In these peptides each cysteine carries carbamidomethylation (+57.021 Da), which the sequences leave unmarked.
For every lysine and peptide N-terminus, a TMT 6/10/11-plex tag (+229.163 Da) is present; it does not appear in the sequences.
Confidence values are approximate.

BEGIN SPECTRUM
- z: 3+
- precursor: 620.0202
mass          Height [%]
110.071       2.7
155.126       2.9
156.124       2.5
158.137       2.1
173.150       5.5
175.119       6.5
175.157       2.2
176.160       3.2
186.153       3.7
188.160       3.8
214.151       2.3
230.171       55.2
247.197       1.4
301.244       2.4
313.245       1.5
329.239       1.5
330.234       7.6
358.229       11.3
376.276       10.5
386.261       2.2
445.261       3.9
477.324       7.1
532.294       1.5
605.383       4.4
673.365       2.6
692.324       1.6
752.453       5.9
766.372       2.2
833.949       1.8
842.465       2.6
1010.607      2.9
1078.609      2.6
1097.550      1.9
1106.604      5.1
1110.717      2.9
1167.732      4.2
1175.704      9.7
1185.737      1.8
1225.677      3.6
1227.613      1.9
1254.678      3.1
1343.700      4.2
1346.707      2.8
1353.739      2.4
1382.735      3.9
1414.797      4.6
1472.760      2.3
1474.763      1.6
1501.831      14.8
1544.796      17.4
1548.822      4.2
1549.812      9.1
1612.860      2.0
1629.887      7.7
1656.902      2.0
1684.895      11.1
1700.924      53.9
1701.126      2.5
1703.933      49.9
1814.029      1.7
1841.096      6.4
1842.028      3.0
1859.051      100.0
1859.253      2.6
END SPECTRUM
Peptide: QSSCGKFQTK
Confidence in the match: very likely
Molecular formula: C72[13C]12H139N18[15N]3O23S
Precursor error: +0.0 ppm
Bond coverage: 8 of 9
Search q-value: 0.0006
Protein's organism: Homo sapiens
Measured neutral mass: 1857.039 Da
Assignments: 230.171 (intact tag) | 330.234 (a1) | 358.229 (b1) | 376.276 (y1) | 445.261 (b2) | 477.324 (y2) | 532.294 (b3) | 605.383 (y3) | 692.324 (b4) | 752.453 (y4) | 1078.609 (a6) | 1106.604 (b6)

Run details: Source organism: Homo sapiens. Cleaved with trypsin. The spectra were recorded on Q Exactive HF-X. Where isotope peaks gave a fragment's charge, it was converted to its singly charged m/z.